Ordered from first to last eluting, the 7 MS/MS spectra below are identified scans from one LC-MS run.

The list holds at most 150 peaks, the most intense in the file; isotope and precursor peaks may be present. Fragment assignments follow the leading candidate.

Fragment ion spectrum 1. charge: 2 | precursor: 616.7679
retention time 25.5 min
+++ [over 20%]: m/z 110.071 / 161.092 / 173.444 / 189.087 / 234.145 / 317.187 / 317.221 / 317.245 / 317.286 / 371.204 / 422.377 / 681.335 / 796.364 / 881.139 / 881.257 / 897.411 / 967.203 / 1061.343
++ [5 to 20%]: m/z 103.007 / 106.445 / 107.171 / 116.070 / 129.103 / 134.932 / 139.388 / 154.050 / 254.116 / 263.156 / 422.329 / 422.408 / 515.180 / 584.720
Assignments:
y6: 796.364
y7: 897.411
y3: 371.204
y5: 681.335
a2: 161.092
y2: 234.145
b2: 189.087
immonium H: 110.071
y1-H2O: 129.103
Peptide call: TSM(+15.99)TDFYHSK (prob. 0.99)

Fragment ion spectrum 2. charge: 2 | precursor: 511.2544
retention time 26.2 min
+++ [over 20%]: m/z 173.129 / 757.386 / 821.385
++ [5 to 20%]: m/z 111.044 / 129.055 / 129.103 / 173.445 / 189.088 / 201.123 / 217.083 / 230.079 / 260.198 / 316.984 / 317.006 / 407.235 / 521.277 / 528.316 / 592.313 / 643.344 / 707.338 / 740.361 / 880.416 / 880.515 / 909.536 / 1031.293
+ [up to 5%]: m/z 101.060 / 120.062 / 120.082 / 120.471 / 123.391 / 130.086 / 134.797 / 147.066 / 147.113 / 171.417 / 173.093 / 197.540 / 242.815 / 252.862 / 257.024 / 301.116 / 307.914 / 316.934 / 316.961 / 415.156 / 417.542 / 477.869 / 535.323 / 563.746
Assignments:
a2: 173.129
y7-CH4SO: 757.386
y7: 821.385
y5: 592.313
y6: 707.338
y6-CH4SO: 643.344
y2: 260.198
y3: 407.235
y4: 521.277
internal-ND: 230.079
b2: 201.123
y5-CH4SO: 528.316
y1-H2O: 129.103
internal-NDAN: 415.156
y1: 147.113
internal-NDA: 301.116
y1-NH3: 130.086
Peptide call: SLNDANM(+15.99)LK (prob. 0.99)

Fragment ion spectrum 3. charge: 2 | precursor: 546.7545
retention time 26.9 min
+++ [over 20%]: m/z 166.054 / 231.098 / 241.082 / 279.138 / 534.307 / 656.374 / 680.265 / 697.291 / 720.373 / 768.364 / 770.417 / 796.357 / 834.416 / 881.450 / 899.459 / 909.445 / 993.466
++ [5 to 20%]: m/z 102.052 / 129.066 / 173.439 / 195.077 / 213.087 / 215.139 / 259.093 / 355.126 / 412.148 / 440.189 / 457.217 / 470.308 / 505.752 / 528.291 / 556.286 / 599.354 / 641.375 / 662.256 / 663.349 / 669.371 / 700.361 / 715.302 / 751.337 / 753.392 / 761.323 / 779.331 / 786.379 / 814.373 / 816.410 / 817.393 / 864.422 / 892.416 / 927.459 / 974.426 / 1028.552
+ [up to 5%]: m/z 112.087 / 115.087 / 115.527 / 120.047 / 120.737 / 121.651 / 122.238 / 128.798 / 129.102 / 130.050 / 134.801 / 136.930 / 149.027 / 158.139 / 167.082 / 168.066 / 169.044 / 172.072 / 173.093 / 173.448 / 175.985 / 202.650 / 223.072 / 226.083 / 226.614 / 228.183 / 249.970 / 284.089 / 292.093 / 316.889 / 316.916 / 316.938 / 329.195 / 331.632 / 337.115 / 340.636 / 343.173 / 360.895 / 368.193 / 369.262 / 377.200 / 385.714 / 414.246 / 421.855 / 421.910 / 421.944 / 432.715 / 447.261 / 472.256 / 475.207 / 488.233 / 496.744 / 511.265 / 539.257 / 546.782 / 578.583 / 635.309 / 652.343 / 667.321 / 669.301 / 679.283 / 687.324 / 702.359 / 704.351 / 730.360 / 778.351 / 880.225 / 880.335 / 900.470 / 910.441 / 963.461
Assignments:
y7-CH4SO: 770.417
y7: 834.416
y1: 166.054
y6: 720.373
b6-H2O: 697.291
y6-CH4SO: 656.374
a2: 231.098
b7-H2O: 796.357
y2: 279.138
b8-H2O: 909.445
y4: 534.307
b2-H2O: 241.082
a8: 899.459
y5: 663.349
b6: 715.302
y4-CH4SO: 470.308
y2-CH4SO: 215.139
b3-H2O: 355.126
a7: 786.379
y7-NH3: 817.393
b8: 927.459
b7: 814.373
y5-CH4SO: 599.354
y7-H2O: 816.410
b2: 259.093
b4-H2O: 412.148
internal-NGER: 457.217
y8: 963.461
y6-H2O: 702.359
b8-H2O iso1: 910.441
internal-RVL: 369.262
immonium R-NH3: 112.087
internal-GER: 343.173
internal-NG: 172.072
a8 iso1: 900.470
Peptide call: EENGERVLM(+15.99) (prob. 0.99)

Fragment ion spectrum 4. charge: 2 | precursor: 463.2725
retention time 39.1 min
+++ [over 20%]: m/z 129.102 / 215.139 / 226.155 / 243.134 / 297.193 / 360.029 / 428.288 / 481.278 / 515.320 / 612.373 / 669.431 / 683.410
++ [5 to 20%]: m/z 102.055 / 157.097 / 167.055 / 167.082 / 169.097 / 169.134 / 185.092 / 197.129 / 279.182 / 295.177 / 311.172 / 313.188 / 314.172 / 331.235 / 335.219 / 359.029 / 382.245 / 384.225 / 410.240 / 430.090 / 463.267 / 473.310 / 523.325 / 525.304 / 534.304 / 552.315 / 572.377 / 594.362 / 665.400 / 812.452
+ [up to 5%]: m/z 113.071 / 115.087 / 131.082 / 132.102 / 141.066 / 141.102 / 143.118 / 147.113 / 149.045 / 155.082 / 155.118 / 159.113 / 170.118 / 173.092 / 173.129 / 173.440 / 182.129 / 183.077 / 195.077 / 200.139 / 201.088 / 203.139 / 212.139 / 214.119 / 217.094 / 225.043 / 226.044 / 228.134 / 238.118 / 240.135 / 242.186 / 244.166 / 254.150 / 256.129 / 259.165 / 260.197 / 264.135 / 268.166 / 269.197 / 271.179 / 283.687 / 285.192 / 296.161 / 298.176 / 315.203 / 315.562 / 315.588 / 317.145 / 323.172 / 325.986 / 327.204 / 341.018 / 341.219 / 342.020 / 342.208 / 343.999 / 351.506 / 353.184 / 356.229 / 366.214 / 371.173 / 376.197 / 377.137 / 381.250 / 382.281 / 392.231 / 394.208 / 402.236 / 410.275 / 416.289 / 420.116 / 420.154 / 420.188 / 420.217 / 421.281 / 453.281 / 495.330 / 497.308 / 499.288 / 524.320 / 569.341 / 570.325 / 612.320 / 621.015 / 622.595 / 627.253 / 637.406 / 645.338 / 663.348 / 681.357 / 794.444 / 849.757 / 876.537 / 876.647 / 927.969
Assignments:
a2: 215.139
b2: 243.134
internal-PK: 226.155
y4: 428.288
y6: 612.373
y7: 683.410
internal-PKA: 297.193
y5: 515.320
internal-PSPKA: 481.278
internal-PSPK: 410.240
y3: 331.235
internal-SPKA: 384.225
internal-SPK: 313.188
internal-PS: 185.092
y8: 812.452
y6-H2O: 594.362
internal-PS-CO: 157.097
immonium E: 102.055
internal-AP: 169.097
internal-SPK-H2O: 295.177
b3: 314.172
y7-H2O: 665.400
internal-PS-H2O: 167.082
internal-AP-CO: 141.102
b8: 794.444
y1: 132.102
y2: 203.139
y5-H2O: 497.308
internal-APS: 256.129
internal-APS-H2O: 238.118
internal-KA: 200.139
y4-H2O: 410.275
internal-EA-CO: 173.092
b3-H2O: 296.161
internal-EA-H2O: 183.077
internal-EA: 201.088
y6-NH3^2: 298.176
internal-APSP: 353.184
y7^2: 342.208
Peptide call: LEAPSPKAI (prob. 0.99)

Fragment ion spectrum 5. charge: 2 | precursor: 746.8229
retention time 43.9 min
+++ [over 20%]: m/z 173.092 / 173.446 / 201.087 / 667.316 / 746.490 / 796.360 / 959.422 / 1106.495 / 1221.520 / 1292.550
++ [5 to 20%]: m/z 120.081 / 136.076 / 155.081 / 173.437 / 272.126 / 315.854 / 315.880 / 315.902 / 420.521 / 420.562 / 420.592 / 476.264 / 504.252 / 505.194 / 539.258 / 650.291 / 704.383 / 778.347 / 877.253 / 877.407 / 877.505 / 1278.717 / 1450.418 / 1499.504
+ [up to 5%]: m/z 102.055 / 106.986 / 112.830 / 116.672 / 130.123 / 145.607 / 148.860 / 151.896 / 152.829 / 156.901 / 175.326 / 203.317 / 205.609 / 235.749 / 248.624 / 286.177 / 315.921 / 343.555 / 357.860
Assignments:
y7: 959.422
y6: 796.360
y8: 1106.495
b2: 201.087
y10: 1292.550
a2: 173.092
y9: 1221.520
y5: 667.316
immonium F: 120.081
y4: 539.258
y5-NH3: 650.291
y6-H2O: 778.347
immonium Y: 136.076
b3: 272.126
immonium E: 102.055
Peptide call: AEADFYEQNSRY (prob. 0.99)

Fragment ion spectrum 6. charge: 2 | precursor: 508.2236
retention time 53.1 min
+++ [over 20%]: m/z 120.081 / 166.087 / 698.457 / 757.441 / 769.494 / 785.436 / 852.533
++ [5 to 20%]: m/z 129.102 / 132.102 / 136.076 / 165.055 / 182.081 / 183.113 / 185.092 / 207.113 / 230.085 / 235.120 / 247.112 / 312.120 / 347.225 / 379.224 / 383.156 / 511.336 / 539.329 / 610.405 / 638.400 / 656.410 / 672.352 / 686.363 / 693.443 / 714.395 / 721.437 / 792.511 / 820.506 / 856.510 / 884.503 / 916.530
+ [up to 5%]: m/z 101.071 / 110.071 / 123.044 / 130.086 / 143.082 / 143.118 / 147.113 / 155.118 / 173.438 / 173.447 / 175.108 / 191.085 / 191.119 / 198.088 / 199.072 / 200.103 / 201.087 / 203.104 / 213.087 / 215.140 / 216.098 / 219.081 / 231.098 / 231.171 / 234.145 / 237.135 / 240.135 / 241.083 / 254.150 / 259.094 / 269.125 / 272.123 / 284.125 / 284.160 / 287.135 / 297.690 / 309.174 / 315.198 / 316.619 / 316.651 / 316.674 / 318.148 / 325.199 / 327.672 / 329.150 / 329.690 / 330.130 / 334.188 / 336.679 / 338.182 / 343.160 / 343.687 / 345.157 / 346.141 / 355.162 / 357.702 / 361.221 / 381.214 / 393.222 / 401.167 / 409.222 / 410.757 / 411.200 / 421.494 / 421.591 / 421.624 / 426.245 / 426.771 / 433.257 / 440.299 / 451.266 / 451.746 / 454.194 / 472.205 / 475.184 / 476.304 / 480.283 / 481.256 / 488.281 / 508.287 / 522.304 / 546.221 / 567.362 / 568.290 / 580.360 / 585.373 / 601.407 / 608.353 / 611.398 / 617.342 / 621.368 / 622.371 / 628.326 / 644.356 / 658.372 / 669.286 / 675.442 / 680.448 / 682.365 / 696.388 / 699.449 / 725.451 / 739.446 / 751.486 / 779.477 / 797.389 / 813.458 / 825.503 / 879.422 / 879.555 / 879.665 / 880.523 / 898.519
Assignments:
immonium F: 120.081
y1: 182.081
b3-H2O: 312.120
immonium Y: 136.076
b4-H2O: 383.156
b3: 330.130
b2-H2O: 241.083
b5-H2O: 454.194
b4: 401.167
b2: 259.094
y2: 329.150
a2: 231.098
b5: 472.205
b7-H2O: 669.286
immonium Q: 101.071
Peptide call: EEAAAQSFY (prob. 0.90)

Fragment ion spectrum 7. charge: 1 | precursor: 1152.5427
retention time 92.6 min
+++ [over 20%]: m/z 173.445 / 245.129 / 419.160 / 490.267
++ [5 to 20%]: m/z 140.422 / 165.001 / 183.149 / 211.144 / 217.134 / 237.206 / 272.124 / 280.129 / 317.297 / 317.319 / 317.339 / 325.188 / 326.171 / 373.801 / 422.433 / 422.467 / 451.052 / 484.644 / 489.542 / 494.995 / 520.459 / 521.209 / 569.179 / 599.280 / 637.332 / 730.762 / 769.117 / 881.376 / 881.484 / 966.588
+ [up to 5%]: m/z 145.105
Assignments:
y4: 490.267
b4: 419.160
b3: 272.124
internal-PLN: 325.188
y5: 637.332
y2: 280.129
b6-CH4SO: 599.280
Peptide call: AEAM(+15.99)PFPLNF (prob. 0.99)

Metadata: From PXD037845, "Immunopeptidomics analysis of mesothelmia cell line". The sample under study is from Homo sapiens. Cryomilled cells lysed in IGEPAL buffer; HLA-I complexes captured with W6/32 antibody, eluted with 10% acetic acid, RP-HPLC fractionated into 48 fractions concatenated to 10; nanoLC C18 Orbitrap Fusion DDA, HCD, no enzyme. Peptides analyzed as is, no protease digest. The data come from Orbitrap Fusion.